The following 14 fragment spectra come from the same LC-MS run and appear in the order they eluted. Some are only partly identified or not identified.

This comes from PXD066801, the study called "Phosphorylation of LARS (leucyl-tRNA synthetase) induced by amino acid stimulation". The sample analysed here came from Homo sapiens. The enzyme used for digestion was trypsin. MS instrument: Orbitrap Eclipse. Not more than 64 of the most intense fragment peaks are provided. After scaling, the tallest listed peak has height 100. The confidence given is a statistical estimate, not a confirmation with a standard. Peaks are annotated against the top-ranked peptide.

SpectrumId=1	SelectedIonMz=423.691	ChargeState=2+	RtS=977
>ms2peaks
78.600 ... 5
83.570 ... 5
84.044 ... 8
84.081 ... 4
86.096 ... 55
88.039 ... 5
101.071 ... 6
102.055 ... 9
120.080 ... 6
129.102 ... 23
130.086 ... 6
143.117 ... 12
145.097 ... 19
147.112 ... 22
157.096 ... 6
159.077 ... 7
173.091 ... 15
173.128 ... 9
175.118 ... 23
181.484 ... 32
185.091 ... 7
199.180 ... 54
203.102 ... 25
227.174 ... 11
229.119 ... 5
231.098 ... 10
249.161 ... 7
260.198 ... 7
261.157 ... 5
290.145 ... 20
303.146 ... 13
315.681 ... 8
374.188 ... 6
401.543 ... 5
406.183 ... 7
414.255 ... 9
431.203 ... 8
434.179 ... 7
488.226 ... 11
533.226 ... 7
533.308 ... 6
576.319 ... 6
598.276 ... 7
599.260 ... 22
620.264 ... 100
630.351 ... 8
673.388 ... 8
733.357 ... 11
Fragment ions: immonium E-H2O 84.044, immonium Q 101.071, immonium E 102.055, immonium F 120.080, a2 203.102, b2 231.098, y2 303.146, y4 431.203, y5 488.226, y6-NH3 599.260
Call: TEQGGAHF 0.90

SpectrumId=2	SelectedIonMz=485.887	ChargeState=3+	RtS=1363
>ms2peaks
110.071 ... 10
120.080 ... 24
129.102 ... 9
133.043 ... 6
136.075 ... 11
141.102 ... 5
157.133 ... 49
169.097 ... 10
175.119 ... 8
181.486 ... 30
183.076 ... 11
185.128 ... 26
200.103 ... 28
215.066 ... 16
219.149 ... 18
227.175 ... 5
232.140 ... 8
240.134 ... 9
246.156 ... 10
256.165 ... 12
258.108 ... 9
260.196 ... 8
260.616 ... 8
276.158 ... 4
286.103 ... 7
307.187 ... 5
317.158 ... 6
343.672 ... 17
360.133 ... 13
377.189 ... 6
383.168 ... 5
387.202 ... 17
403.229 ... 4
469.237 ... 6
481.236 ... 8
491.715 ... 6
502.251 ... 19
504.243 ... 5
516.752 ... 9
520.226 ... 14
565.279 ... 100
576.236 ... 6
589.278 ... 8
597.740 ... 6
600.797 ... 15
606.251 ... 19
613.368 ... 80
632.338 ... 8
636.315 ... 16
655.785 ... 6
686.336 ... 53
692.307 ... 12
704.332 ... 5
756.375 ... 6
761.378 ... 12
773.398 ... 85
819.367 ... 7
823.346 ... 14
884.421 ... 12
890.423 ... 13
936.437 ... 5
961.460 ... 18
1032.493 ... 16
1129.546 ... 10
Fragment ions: immonium H 110.071, y1 175.119, b5^2+ 260.616, b6^2+ 317.158, b4 383.168, b5 520.226, y6 692.307, y7 823.346, y8 936.437
Call: HSSAHIMGEAMER 0.75

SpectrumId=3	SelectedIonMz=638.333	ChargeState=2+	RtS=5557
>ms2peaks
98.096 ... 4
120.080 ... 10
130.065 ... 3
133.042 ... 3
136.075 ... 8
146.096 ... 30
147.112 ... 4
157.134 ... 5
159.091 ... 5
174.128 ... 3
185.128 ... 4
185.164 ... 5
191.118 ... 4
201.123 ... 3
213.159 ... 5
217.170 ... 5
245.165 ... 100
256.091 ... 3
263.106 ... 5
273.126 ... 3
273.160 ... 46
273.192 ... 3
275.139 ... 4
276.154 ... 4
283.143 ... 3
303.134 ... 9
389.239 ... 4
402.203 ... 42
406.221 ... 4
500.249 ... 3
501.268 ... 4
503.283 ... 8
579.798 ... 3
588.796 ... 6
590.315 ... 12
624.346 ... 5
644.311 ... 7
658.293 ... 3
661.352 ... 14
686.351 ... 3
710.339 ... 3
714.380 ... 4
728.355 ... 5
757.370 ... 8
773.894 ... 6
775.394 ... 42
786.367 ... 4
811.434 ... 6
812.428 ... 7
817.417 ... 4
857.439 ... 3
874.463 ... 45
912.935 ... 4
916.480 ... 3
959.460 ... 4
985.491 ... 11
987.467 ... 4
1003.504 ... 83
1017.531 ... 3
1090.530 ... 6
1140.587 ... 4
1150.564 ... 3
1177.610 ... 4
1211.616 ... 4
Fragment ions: a1 98.096, immonium F 120.080, y1 147.112, a2 245.165, b2 273.160, y2 276.154, y3 389.239, b3 402.203, b4 501.268, y4 503.283, y5 590.315, y6 661.352, b6 686.351, y7 775.394, y8-NH3 857.439, y8 874.463, y9-H2O 985.491, y9 1003.504, y10 1150.564
Call: [Delta:H(2)C(2)]-VFEVNASNLEK 0.80

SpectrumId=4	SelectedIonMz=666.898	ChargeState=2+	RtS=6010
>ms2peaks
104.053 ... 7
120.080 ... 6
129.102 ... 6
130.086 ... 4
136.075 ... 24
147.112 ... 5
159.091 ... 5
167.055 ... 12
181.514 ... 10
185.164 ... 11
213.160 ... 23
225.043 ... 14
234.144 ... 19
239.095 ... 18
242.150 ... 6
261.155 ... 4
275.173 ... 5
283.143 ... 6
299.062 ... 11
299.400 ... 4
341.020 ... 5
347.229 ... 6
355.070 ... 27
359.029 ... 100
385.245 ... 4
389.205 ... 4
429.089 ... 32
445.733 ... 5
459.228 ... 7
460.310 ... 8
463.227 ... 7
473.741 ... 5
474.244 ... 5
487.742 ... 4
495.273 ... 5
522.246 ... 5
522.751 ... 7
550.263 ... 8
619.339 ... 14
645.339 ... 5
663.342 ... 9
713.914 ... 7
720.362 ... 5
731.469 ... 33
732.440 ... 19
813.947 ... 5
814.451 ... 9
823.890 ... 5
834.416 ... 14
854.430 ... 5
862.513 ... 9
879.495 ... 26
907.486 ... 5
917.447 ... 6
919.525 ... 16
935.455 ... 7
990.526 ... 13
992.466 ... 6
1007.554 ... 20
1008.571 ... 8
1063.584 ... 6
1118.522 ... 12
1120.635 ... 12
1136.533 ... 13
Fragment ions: immonium F 120.080, y1-H2O 129.102, y1-NH3 130.086, y1 147.112, a2 185.164, b2 213.160, y2 275.173, y9-H2O^2+ 495.273, y6 619.339, y8 879.495, y9-NH3 990.526, y9 1007.554, y10 1120.635
Call: VLLQFISGSIQK 0.99

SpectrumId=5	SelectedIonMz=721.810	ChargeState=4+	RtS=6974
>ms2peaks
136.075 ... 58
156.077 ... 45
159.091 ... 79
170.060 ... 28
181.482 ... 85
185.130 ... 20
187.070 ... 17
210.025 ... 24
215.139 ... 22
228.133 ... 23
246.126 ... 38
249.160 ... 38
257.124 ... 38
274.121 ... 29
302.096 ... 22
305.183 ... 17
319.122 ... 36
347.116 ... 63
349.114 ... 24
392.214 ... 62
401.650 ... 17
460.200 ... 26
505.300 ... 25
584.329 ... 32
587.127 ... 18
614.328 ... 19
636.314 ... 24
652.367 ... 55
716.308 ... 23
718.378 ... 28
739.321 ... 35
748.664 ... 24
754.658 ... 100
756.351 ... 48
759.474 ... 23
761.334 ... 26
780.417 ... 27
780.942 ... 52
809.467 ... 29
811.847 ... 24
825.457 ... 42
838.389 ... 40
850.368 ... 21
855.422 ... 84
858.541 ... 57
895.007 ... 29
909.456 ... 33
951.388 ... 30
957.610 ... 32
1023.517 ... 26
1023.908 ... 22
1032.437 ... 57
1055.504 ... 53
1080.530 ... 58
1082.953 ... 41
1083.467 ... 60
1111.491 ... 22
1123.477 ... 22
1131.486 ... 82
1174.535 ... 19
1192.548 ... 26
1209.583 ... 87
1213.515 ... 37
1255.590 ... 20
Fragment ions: immonium Y 136.075, y1 156.077, immonium W 159.091, y2 257.124, a2 319.122, b2 347.116, b3 460.200, y5 636.314, y18^3+ 754.658, y12^2+ 761.334, y13^2+ 811.847, y16^2+ 1032.437, y17^2+ 1082.953, y9 1111.491, y18^2+ 1131.486
Call: WC[Carbamidomethyl]IYPTYDYTHC[Carbamidomethyl]LC[Carbamidomethyl]DSIEHITH 0.99

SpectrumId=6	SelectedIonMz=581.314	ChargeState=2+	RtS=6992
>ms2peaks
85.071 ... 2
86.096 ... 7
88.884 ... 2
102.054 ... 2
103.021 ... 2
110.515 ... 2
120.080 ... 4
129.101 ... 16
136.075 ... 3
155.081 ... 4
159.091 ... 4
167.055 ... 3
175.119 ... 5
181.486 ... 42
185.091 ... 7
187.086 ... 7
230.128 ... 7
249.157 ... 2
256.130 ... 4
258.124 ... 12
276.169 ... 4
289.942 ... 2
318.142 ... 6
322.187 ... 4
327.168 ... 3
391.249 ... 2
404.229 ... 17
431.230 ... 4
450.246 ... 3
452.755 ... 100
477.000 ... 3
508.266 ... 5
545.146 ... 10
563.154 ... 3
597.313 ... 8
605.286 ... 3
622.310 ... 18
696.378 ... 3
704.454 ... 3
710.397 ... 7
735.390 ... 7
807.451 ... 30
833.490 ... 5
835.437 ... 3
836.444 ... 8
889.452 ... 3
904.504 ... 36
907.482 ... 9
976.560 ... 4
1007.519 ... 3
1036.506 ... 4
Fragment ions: immonium L/I 86.096, immonium F 120.080, immonium W 159.091, y1 175.119, a2 230.128, b2 258.124, y7^2+ 404.229, y4 450.246, y8^2+ 452.755, y5 597.313, y6 710.397, y7 807.451, y8 904.504
Call: AWPPIFFGAR 0.99

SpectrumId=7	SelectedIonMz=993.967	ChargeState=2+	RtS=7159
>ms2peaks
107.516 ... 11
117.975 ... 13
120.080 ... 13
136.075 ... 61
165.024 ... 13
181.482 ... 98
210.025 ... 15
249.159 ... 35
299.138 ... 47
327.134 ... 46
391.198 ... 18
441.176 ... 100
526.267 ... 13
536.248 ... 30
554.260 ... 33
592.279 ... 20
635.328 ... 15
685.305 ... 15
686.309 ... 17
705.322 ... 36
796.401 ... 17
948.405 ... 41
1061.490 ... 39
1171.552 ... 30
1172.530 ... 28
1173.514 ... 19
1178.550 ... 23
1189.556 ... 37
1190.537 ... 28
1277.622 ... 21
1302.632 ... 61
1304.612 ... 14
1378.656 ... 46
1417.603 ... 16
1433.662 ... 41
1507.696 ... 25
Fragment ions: immonium Y 136.075, a2 299.138, b2 327.134, int YNL 391.198, b3 441.176, a4 526.267, b4-H2O 536.248, b4 554.260, b5 685.305, y6 705.322, y8 948.405, y9 1061.490, y10-NH3 1172.530, y10 1189.556, y11 1302.632, y12 1433.662
Call: YYNLMIQLDQHEGSYL 0.99

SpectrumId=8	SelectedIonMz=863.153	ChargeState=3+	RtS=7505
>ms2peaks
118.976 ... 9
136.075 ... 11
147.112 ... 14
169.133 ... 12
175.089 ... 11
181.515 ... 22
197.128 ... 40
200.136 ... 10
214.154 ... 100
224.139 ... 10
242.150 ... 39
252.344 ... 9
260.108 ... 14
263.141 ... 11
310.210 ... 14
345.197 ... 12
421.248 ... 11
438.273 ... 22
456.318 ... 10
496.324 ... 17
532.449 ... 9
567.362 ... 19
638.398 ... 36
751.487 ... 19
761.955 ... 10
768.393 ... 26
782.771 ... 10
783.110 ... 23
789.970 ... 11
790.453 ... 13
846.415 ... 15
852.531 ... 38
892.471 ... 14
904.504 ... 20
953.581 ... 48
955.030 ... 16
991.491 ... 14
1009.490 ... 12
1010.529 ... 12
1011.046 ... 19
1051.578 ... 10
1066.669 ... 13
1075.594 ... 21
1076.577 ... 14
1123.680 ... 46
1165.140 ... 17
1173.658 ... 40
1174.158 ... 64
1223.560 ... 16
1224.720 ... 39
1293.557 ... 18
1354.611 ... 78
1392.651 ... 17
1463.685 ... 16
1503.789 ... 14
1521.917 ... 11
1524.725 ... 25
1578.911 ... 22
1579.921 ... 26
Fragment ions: y1 147.112, int PV-CO 169.133, int PV 197.128, a2 214.154, b2-H2O 224.139, b2 242.150, b4-NH3 421.248, b4 438.273, y4 496.324, y5 567.362, y6 638.398, y7 751.487, y23^3+ 782.771, y23^3+ isotope 783.110, y16^2+ 789.970, y8 852.531, y18^2+ 904.504, y9 953.581, y19^2+ 955.030, y20-NH3^2+ 1010.529, y10 1066.669, y21^2+ 1075.594, y11 1123.680, y23-NH3^2+ 1165.140, y23^2+ 1173.658, y23^2+ isotope 1174.158, y12 1224.720, b15-H2O 1503.789, y15 1521.917, y16 1578.911, y16 isotope 1579.921
Call: QIPVLQTNN[Deamidated]GPSLTGLTTIAAHLVK 0.80; alternatively QIPVLQTN[Deamidated]NGPSLTGLTTIAAHLVK 0.15
Positional isomers that this scan does not fully resolve.

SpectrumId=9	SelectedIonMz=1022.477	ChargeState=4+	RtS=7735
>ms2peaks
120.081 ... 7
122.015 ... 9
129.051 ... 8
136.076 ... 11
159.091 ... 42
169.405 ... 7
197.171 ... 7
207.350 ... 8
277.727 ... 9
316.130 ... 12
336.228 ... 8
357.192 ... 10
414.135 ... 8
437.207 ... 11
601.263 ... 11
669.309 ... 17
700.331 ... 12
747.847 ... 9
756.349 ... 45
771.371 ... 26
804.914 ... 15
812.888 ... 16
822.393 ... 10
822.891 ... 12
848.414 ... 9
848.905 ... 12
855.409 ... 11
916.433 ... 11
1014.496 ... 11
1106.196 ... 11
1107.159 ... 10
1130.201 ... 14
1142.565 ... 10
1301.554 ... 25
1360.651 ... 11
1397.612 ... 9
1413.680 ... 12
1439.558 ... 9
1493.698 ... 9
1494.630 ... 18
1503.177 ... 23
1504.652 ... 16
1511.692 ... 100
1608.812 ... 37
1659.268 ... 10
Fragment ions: immonium F 120.081, immonium Y 136.076, immonium W 159.091, int WE 316.130, b3 357.192, b5 601.263, y5 669.309, b6 700.331, y12^2+ 756.349, b7 771.371, y10 1301.554, y11-NH3 1397.612, y12-H2O 1493.698, y25^2+ 1503.177, y12 1511.692
Call: GLWEDVAPTLPDGHFDGILYDTYPLSEETWHTHQF 0.60

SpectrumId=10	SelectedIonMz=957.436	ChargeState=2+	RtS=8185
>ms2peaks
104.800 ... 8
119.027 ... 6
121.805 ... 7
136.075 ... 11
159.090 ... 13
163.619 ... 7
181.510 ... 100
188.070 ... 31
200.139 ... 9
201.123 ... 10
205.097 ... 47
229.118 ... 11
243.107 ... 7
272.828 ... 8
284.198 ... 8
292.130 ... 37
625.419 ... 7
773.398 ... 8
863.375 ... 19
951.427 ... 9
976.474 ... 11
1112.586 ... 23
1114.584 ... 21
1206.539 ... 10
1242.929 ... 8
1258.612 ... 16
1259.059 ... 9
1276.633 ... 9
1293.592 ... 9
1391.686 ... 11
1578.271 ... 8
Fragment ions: immonium W 159.090, a2 201.123, y1 205.097, b2 229.118, y2 292.130, b8 863.375, b9 976.474, b11 1206.539, b12 1293.592
Call: IDLDSDGFLTESELSSW 0.90

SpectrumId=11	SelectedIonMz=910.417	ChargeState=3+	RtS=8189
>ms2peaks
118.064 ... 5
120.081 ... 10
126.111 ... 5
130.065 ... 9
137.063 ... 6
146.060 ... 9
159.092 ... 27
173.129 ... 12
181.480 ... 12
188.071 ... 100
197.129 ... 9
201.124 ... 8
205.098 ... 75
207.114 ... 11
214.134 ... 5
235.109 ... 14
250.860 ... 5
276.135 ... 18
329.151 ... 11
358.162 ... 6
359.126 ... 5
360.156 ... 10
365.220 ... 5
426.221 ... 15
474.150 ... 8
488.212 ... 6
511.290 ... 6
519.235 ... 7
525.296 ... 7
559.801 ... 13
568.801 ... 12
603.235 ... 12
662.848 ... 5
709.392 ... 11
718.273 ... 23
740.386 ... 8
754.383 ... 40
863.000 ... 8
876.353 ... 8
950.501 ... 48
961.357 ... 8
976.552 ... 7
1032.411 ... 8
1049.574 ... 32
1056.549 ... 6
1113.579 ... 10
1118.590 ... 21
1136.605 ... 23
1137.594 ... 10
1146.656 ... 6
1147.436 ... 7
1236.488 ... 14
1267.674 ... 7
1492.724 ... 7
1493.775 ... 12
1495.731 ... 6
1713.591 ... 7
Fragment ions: immonium F 120.081, immonium W 159.092, int SI-CO 173.129, int PV 197.129, int SI 201.124, y1 205.098, a2 207.114, b2 235.109, y2 276.135, int IED 358.162, int DPF 360.156, b7^2+ 426.221, int DQDD 474.150, int PFDQ 488.212, y4 519.235, b9^2+ 525.296, b10-H2O^2+ 559.801, b10^2+ 568.801, int PFDQDD 718.273, b6 754.383, b8 950.501, b9 1049.574, b10-H2O 1118.590, b10 1136.605, y10 1236.488, b13 1493.775
Call: SFIKDYPVVSIEDPFDQDDWGAW 0.90

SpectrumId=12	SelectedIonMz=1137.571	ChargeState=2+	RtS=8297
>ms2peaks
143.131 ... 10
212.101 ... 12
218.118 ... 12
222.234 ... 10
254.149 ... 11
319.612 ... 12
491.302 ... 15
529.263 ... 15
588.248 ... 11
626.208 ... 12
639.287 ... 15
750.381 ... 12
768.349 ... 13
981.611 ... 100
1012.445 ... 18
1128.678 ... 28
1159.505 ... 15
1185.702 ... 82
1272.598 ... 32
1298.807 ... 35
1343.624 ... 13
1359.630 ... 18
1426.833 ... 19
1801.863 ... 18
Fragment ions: b8 1012.445, b9 1159.505, b10 1272.598, b11 1359.630
Call: MKFDVFEDFISPTTAAQTLL 0.60

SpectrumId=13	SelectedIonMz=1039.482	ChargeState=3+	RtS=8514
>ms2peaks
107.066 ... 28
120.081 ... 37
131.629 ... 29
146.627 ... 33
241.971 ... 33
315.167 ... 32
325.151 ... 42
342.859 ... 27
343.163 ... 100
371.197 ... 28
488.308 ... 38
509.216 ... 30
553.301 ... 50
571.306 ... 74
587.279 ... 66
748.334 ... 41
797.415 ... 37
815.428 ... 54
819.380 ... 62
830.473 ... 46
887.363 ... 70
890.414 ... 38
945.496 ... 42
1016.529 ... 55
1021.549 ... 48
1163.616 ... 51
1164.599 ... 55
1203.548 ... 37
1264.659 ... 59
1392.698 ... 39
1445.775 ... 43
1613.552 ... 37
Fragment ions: immonium F 120.081, y4 488.308, y7 830.473, y8 945.496, y9 1016.529, y10 1163.616, y21-H2O^2+ 1203.548, y11 1264.659, y12 1392.698
Call: TC[Carbamidomethyl]AGFPGSFGYYDIDAQTFADWGVDLLK selected as M+2 0.90

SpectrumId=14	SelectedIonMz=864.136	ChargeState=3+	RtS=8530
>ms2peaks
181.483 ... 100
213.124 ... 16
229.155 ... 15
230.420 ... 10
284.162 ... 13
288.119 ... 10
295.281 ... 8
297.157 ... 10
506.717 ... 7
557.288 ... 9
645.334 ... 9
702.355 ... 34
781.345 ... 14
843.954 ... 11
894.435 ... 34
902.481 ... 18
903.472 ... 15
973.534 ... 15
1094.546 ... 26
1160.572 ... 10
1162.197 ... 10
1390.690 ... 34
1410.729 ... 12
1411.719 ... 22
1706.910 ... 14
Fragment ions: int PAQ 297.157, y6 781.345, y7 894.435, b9 973.534, y9 1094.546, y12 1390.690
Call: AFLGELTLQLLPAQSLIENFSER selected as M+1 0.60